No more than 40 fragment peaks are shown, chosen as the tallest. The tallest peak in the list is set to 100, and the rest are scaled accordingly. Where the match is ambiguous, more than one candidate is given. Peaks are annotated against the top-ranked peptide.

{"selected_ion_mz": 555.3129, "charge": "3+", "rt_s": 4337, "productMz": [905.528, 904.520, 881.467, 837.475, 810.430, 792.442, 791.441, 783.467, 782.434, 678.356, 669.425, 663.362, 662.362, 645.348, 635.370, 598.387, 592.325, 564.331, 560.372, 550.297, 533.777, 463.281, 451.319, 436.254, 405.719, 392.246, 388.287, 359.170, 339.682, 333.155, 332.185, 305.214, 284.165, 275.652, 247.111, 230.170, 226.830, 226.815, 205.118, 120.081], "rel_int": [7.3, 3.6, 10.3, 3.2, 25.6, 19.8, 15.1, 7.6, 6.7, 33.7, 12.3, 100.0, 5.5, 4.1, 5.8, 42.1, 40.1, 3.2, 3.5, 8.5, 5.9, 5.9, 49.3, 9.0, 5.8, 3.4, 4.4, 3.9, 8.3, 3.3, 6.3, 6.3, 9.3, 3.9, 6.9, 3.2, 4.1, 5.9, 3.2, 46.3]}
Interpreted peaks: y1 = 451.32; y2 = 598.39; y3 = 669.43; y4 = 783.47; b1 = 392.25; b2 = 463.28; b3 = 592.33; b4 = 663.36; b5 = 810.43; b6 = 881.47; y5-NH3 = 837.48; b4-H2O = 645.35; a3 = 564.33; a4 = 635.37; a5 = 782.43; int(FAN) = 333.16; imm F = 120.08; tag ion = 305.21
Candidate: (+304.21)-SAEAFANAFK(+304.21)
Chance of being right: 99%
Molecular formula: C64[13C]14H120N14[15N]4O21
Calculated mass: 1662.9227 Da
Precursor error: -3.5 ppm
Explained intensity: 68%
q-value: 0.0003
From protein: Chemotaxis protein (B9G79_06760, A0A1Z3N797)
Residues: 49-58
Order not fixed by the main ion series: none

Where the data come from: Organism of origin: Bdellovibrio bacteriovorus HD100. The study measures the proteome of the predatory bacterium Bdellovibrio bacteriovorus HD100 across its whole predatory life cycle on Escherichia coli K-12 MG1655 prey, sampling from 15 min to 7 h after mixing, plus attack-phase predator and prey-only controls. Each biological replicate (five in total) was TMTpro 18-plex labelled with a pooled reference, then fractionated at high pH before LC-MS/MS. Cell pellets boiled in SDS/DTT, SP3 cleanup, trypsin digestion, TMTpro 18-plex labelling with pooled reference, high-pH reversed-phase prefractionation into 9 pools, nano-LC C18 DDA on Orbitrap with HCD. Sample conditions: strain: HD100 and K-12 MG1655; material: cell pellet; genotype: wild type; medium: Ca/HEPES buffer. The digesting enzyme was trypsin. Acquisition was done on Orbitrap Fusion Lumos.